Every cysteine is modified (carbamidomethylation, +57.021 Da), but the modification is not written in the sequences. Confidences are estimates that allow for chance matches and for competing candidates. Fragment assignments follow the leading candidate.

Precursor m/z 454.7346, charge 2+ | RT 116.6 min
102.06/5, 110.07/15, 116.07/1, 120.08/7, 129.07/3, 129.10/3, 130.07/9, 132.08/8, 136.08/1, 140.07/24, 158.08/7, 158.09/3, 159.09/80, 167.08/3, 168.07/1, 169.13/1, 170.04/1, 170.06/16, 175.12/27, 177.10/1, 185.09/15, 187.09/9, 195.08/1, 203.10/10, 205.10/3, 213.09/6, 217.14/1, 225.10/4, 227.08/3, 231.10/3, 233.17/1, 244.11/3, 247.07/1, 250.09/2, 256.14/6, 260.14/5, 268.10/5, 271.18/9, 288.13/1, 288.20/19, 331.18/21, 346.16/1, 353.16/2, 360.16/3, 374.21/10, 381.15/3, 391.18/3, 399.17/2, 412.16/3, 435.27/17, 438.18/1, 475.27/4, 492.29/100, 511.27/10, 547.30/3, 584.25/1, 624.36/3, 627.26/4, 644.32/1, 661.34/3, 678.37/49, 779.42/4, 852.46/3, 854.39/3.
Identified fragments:
ion	m/z
a1	102.06
Imm-F	120.08
y1-NH3	158.09
Imm-W	159.09
y1	175.12
internal GF-CO	177.10
a2	203.10
internal GF	205.10
b2-H2O	213.09
b2	231.10
internal WG	244.11
internal TW-CO	260.14
y2-NH3	271.18
internal TW	288.13
y2	288.20
y5-NH3 2+	331.18
internal WGF	391.18
b3-H2O	399.17
y3	435.27
y4-NH3	475.27
y4	492.29
y5-NH3	661.34
y5	678.37
y6	779.42
Assignment: ETWGFLR
Assignment confidence: very strong, 99%
Not ruled out: none found
Modified residues: none | Molecular formula: C43H61N11O11 | Backbone bonds with an ion: 6 of 6 | Precursor neutral mass: 907.455 Da | Order not shown by the fragments: none

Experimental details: Proteins were subjected to digestion with trypsin. The mass spectrometer was Q Exactive.